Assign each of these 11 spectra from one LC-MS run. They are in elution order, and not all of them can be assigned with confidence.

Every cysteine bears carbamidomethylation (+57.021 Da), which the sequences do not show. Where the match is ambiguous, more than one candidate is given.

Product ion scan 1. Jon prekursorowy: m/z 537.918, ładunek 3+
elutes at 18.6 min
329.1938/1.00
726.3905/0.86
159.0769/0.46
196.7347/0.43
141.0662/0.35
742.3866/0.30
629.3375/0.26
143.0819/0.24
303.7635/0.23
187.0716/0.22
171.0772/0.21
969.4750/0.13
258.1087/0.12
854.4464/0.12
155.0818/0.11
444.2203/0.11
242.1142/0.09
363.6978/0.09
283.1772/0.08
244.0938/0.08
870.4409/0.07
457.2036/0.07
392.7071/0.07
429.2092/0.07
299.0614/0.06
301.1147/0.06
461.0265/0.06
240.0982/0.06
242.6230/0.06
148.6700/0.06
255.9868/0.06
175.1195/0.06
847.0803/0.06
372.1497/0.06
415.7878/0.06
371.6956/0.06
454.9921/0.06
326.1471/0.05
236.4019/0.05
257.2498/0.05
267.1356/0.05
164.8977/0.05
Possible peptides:
1. GEP[+15.9949]GSAGADGAPGKDGPR (unlikely, 35%)
Interpreted peaks:
mz,ion
143.0819,int. P[+15.9949]G-CO
155.0818,int. PG
159.0769,a2
171.0772,int. P[+15.9949]G
175.1195,y1
187.0716,b2
240.0982,int. P[+15.9949]GS-H2O
244.0938,int. GAD
258.1087,int. P[+15.9949]GS
283.1772,int. PGK
301.1147,int. GADG
329.1938,y3
363.6978,y7²⁺
444.2203,y4
457.2036,int. P[+15.9949]GSAGA
629.3375,y6
726.3905,y7
854.4464,y9
969.4750,y10

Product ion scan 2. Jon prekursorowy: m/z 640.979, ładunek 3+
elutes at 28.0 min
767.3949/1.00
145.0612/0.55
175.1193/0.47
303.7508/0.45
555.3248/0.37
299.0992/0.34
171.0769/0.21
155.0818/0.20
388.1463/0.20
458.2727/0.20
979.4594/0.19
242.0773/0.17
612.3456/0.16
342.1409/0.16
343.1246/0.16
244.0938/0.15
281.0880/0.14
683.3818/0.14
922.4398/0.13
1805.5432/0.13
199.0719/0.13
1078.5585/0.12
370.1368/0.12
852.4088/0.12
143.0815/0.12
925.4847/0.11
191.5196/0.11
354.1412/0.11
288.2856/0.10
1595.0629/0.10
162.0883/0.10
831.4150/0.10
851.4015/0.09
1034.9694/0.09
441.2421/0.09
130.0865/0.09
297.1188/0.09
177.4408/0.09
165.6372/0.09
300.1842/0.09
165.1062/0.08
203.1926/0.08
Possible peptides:
1. GDSGAP[+15.9949]GERGPP[+15.9949]GAAGPP[+15.9949]GLR (unlikely, 35%)
Interpreted peaks:
mz,ion
143.0815,int. AA
145.0612,a2
155.0818,int. GP
171.0769,int. P[+15.9949]G
175.1193,y1
242.0773,b3-H2O
299.0992,b4-H2O
370.1368,b5-H2O
388.1463,b5
441.2421,y4-NH3
458.2727,y4
555.3248,y5
612.3456,y6
683.3818,y7
767.3949,y16²⁺
831.4150,y18²⁺
1078.5585,y12

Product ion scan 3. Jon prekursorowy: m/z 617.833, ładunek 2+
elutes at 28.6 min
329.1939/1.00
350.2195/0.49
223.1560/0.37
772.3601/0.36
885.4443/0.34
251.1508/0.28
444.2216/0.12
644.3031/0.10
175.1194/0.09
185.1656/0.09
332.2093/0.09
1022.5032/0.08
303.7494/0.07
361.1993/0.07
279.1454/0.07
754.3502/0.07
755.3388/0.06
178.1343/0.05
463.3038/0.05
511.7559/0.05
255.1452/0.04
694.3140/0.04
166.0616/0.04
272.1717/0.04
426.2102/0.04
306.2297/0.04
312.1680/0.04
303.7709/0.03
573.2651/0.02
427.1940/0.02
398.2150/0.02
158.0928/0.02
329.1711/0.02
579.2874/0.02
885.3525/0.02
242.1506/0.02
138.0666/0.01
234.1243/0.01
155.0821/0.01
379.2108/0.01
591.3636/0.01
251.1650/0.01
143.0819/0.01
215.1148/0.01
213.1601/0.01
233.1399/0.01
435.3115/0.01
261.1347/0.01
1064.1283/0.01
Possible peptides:
1. VIHIQAEN[+0.9840]GPR (confident, 99%)
Interpreted peaks:
mz,ion
155.0821,int. GP
158.0928,y1-NH3
175.1194,y1
185.1656,a2
213.1601,b2
223.1560,int. IH-CO
242.1506,int. IQ
251.1508,int. IH
255.1452,y2-NH3
272.1717,y2
312.1680,y3-NH3
329.1939,y3
332.2093,b3-H2O
350.2195,b3
379.2108,int. HIQ
426.2102,y4-H2O
427.1940,y4-NH3
435.3115,a4
444.2216,y4
463.3038,b4
511.7559,y9²⁺
573.2651,y5
591.3636,b5
644.3031,y6
754.3502,y7-H2O
755.3388,y7-NH3
772.3601,y7
885.4443,y8
1022.5032,y9

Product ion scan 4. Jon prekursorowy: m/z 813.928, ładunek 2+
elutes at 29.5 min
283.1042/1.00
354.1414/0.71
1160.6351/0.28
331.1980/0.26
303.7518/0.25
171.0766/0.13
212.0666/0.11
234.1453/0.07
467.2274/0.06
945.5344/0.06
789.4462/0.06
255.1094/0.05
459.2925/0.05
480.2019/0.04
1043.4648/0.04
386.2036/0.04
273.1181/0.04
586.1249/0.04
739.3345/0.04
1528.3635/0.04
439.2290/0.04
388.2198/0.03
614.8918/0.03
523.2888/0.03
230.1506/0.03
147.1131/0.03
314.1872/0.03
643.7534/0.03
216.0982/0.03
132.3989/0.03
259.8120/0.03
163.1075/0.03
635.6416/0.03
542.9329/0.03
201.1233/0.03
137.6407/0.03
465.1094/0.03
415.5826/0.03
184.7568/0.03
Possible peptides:
1. GN[-17.0265]GAAISQGVQTTKPSK (likely, 70%)
Interpreted peaks:
mz,ion
147.1131,y1
201.1233,int. IS
212.0666,b3
216.0982,int. SQ
230.1506,int. TK
234.1453,y2
255.1094,a4
273.1181,int. SQG
283.1042,b4
331.1980,y3
354.1414,b5
386.2036,int. ISQG
439.2290,a6
459.2925,y4
467.2274,b6
739.3345,b9
789.4462,y7
945.5344,y9
1160.6351,y11

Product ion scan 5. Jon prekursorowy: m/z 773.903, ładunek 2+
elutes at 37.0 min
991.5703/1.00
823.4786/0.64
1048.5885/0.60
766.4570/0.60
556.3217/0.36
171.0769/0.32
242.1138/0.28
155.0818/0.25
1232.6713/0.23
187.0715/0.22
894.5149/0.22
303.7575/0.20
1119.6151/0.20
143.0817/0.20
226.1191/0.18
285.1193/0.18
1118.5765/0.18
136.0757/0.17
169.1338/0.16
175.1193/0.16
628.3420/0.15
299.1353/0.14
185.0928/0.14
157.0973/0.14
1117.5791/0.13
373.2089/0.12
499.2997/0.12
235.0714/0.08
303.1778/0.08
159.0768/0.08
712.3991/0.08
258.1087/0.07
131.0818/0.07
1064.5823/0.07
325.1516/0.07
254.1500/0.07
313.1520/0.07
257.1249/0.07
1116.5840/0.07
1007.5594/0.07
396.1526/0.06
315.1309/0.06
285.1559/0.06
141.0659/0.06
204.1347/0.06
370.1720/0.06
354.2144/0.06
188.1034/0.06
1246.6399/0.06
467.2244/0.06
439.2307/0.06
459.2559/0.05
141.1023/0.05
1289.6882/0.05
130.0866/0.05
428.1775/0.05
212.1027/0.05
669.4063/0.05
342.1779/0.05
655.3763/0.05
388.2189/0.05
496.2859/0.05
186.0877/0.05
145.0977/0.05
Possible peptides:
1. GEAGP[+15.9949]AGPAGPIGPVGAR (probable, 90%)
Interpreted peaks:
mz,ion
143.0817,int. GP[+15.9949]-CO
155.0818,int. GP
157.0973,int. VG
159.0768,a2
171.0769,int. GP[+15.9949]
175.1193,y1
185.0928,int. P[+15.9949]A
187.0715,b2
226.1191,int. AGP
242.1138,int. AGP[+15.9949]
254.1500,int. GPV
258.1087,b3
299.1353,int. GP[+15.9949]AG
303.1778,y3
313.1520,int. AGP[+15.9949]A
315.1309,b4
428.1775,b5
467.2244,int. P[+15.9949]AGPAG
496.2859,y11²⁺
499.2997,y5
556.3217,y6
669.4063,y7
766.4570,y8
823.4786,y9
894.5149,y10
991.5703,y11
1048.5885,y12
1232.6713,y14
1289.6882,y15

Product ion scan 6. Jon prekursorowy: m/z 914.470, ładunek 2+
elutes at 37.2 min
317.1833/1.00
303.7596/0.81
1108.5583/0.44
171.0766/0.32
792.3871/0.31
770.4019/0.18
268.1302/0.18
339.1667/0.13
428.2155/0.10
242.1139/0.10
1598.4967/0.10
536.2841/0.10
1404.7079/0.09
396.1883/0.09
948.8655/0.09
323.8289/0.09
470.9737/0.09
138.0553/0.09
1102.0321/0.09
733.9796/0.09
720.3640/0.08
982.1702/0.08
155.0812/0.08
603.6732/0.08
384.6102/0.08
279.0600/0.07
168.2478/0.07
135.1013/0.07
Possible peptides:
1. VGPP[+15.9949]GPAGAP[+15.9949]GPAGPLGEP[+15.9949]GK (unlikely, 35%)
Interpreted peaks:
mz,ion
242.1139,int. GAP[+15.9949]
268.1302,int. GPP[+15.9949]
317.1833,y3
339.1667,int. P[+15.9949]GPA
396.1883,int. P[+15.9949]GPAG
428.2155,y4-H2O
720.3640,b9
770.4019,y8
1108.5583,y12
1404.7079,y16

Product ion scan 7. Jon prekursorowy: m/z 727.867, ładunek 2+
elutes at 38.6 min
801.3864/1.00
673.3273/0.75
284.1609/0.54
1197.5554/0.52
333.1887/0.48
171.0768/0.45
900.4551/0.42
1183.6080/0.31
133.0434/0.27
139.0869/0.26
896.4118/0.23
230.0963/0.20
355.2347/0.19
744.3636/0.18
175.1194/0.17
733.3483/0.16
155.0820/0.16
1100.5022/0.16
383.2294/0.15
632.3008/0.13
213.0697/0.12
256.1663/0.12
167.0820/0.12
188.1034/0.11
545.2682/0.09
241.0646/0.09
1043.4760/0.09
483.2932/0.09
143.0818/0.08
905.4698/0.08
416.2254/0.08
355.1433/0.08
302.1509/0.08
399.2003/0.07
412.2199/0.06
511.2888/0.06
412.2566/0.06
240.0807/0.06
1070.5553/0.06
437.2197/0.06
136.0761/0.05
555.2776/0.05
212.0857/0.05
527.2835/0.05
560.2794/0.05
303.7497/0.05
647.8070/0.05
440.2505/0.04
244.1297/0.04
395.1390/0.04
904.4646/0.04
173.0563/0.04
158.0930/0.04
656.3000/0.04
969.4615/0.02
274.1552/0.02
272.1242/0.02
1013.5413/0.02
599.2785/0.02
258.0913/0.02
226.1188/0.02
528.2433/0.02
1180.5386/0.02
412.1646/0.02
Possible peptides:
1. DGVP[+15.9949]GLVGAP[+15.9949]GSP[+15.9949]GAR (likely, 75%)
Interpreted peaks:
mz,ion
158.0930,y1-NH3
173.0563,b2
175.1194,y1
244.1297,a3
272.1242,b3
284.1609,int. P[+15.9949]GL
383.2294,int. VP[+15.9949]GL
399.2003,y4-NH3
416.2254,y4
440.2505,int. P[+15.9949]GLVG
511.2888,int. P[+15.9949]GLVGA
527.2835,a6
555.2776,b6
560.2794,y6
656.3000,y7-NH3
673.3273,y7
744.3636,y8
801.3864,y9
900.4551,y10
1013.5413,y11
1070.5553,y12
1183.6080,y13

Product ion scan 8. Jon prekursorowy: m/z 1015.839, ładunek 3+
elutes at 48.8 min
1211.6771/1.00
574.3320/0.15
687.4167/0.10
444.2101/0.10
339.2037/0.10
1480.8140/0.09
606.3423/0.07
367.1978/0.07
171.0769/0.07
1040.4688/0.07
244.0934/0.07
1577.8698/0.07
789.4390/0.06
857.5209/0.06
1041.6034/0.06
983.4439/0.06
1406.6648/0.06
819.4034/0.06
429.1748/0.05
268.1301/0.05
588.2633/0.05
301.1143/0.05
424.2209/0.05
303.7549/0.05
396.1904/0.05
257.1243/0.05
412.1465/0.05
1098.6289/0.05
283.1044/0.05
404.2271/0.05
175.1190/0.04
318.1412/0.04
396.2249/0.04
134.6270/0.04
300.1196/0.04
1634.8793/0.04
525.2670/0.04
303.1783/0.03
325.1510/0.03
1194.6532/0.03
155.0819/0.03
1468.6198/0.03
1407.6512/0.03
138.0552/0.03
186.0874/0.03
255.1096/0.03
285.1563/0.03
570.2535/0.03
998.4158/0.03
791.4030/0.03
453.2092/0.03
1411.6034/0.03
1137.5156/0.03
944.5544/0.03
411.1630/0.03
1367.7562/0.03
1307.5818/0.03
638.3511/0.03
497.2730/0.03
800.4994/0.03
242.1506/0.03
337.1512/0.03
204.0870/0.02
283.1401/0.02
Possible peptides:
1. GDAGQP[+15.9949]GEKGSP[+15.9949]GP[+15.9949]QGPP[+15.9949]GVP[+15.9949]GPSGLIGITGAR (possible, 60%)
Interpreted peaks:
mz,ion
155.0819,int. GP
171.0769,int. P[+15.9949]G
175.1190,y1
186.0874,int. GQ
244.0934,b3
257.1243,int. AGQ
268.1301,int. GPP[+15.9949]
283.1044,b4-H2O
283.1401,int. QGP
300.1196,int. P[+15.9949]GE
301.1143,b4
303.1783,y3
325.1510,int. GPP[+15.9949]G
367.1978,int. PP[+15.9949]GV
396.1904,int. P[+15.9949]QGP
404.2271,y4
411.1630,b5-H2O
412.1465,b5-NH3
429.1748,b5
525.2670,int. P[+15.9949]GPSGL
574.3320,y6
606.3423,y13²⁺
687.4167,y7
789.4390,y17²⁺
800.4994,y8
857.5209,y9
944.5544,y10
1041.6034,y11
1098.6289,y12
1194.6532,y13-NH3
1211.6771,y13
1367.7562,y15
1411.6034,b15
1468.6198,b16
1480.8140,y16
1577.8698,y17
1634.8793,y18

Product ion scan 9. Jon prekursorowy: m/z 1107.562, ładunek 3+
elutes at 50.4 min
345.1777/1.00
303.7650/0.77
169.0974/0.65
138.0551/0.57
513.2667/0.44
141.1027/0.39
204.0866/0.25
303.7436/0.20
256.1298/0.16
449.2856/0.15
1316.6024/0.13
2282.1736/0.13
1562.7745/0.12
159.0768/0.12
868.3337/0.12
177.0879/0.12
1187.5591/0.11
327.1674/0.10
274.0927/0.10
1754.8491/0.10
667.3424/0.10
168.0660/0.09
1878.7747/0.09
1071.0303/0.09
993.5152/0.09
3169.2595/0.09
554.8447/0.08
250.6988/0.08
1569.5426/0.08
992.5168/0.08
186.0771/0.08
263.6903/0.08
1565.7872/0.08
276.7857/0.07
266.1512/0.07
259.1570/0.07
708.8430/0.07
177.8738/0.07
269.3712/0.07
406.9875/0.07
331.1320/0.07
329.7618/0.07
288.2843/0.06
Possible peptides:
1. VLVHPPQDGEDEPELVQKEPVGAAAAEPAPASA isolated at M+2 (possible, 60%)
Interpreted peaks:
mz,ion
159.0768,y2-H2O
177.0879,y2
256.1298,int. PAS
266.1512,int. PAP
327.1674,y4-H2O
345.1777,y4
449.2856,b4
513.2667,y6
993.5152,y21-NH3²⁺
1187.5591,b11
1316.6024,b12
1562.7745,b31-H2O²⁺
1754.8491,b16

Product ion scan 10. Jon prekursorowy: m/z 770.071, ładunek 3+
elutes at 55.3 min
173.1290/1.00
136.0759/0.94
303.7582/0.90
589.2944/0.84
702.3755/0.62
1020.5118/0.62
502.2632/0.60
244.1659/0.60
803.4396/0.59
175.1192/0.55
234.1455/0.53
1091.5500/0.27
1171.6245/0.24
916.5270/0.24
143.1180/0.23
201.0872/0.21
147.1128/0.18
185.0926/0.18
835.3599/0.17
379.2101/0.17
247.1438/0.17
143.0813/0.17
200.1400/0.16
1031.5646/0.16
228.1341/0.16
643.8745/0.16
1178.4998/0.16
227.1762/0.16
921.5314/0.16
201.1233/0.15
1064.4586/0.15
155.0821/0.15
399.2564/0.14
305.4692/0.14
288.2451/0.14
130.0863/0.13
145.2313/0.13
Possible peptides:
1. IAGHPDIVINNAAGNFISPTER isolated at M+2 (likely, 80%)
2. IAGHPDIVIN[+0.9840]NAAGNFISPTER isolated at M+1 (unlikely, 5%)
The extra dalton could be deamidation or an isotope peak.
Interpreted peaks (best match):
mz,ion
175.1192,y1
379.2101,b4
502.2632,y4
589.2944,y5
702.3755,y6
803.4396,b8
916.5270,b9
1020.5118,y9
1091.5500,y10

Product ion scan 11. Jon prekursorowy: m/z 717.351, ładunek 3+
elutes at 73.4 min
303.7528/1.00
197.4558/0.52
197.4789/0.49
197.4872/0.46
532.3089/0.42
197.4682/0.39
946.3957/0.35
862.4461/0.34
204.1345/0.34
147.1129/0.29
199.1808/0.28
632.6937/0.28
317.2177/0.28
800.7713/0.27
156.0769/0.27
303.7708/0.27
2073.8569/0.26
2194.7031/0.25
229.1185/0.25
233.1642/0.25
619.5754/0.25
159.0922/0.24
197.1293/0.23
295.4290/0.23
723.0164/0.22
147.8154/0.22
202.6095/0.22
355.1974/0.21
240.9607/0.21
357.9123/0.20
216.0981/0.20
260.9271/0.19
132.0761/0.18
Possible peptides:
1. CNLDGSGLEIIDAMQSQLGK isolated at M+1 (probable, 90%)
Interpreted peaks:
mz,ion
147.1129,y1
204.1345,y2
317.2177,y3
532.3089,y5
862.4461,y8
946.3957,b9

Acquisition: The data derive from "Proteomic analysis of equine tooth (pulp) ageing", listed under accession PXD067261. The biological source of the sample is Equus caballus. Label-free proteomics of horse cheek tooth dental pulp to characterise protein changes with ageing and dental disease. Teeth came from mature adult, old healthy and diseased (apical infection) horses, with old healthy teeth as age-matched controls for disease. Digestion was done with trypsin. The instrument used was Q Exactive HF.